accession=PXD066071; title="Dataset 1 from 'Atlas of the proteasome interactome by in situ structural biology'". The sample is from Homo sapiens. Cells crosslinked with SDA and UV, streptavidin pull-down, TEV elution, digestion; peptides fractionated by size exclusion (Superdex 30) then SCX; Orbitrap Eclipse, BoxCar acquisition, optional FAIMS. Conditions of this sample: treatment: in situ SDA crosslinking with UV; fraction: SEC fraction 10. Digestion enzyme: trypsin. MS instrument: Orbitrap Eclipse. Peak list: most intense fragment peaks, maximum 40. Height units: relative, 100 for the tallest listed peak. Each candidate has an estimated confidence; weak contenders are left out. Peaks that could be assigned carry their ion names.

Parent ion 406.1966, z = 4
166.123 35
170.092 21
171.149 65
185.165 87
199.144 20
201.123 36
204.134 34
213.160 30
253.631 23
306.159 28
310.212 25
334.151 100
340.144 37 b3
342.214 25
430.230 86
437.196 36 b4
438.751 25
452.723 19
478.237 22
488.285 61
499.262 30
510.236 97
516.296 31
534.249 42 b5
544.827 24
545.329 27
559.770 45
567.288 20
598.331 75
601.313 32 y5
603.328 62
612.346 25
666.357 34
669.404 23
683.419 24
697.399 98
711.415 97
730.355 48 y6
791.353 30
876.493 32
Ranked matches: {"MHAPPINMESVHMK": "90%"}
PTMs: none
Molecular formula: C69H112N20O19S3
Theoretical neutral mass: 1620.7575 Da
Cleavages seen: 5 of 13
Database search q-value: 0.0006
Protein: Coatomer subunit delta (ARCN1, P48444)
Protein positions: 264-277
Observed mass: 1620.757 Da